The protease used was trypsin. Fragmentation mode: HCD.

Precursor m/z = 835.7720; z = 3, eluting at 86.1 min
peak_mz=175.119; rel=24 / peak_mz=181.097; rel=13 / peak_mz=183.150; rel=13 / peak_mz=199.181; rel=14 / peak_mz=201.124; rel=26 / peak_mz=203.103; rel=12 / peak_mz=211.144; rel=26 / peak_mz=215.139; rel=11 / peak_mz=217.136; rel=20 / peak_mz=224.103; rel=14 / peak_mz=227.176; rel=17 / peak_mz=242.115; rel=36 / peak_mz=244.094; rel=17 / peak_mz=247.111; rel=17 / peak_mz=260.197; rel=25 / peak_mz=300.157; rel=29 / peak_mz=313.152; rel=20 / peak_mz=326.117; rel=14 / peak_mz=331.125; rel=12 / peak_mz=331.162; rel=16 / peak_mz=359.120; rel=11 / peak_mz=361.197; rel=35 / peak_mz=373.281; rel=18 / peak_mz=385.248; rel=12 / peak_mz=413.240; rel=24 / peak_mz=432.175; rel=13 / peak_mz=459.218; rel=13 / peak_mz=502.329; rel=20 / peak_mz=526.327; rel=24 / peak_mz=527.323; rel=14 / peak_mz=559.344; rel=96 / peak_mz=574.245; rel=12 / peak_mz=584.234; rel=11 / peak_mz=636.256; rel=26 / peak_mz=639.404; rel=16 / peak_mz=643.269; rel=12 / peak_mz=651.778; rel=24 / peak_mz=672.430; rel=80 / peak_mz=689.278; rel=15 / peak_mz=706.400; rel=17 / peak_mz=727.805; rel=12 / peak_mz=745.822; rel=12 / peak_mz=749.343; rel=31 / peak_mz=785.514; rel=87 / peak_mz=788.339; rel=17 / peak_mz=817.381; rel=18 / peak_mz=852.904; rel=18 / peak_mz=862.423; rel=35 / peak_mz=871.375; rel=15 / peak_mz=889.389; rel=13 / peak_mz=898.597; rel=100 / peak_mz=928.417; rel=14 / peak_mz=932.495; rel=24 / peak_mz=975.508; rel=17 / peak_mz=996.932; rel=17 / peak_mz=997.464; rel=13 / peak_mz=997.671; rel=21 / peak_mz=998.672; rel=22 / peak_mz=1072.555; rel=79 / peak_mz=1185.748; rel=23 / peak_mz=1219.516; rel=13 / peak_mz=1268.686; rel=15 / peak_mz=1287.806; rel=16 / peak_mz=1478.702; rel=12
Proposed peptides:
1. ASTAQDDVTGDGTTSTVLLIGELLK - almost certain, 99%
Formula: C106H181N27O42 | Monoisotopic mass: 2504.2857 Da | Mass error: +3.4 ppm | Backbone bonds with an ion: 16 of 24 | Order not shown by the fragments: A1-A4, G10-T13, S15-T16, L24-K25
Fragment ions:
199.181 → int LL-CO
201.124 → int VT
203.103 → int TT
227.176 → int LL
242.115 → b3-H2O
244.094 → int QD
260.197 → y2
300.157 → int IGE
313.152 → b4-H2O
331.125 → int TGDG
331.162 → b4
359.120 → int QDD
373.281 → y3
413.240 → int LIGE
459.218 → b5
502.329 → y4
559.344 → y5
574.245 → b6
672.430 → y6
689.278 → b7
785.514 → y7
788.339 → b8
871.375 → b9-H2O
889.389 → b9
898.597 → y8
928.417 → b10-H2O
997.671 → y9
998.672 → y9 isotope
1185.748 → y11
1219.516 → b13
Probably mixed in: IMDC(+57.02)PADLIYNEPLLIC(+57.02)DWR, 3+, precursor 836.40. Ions: y1 175.119, y2 361.197, y4 636.256, y5 749.343, y6 862.423, y7 975.508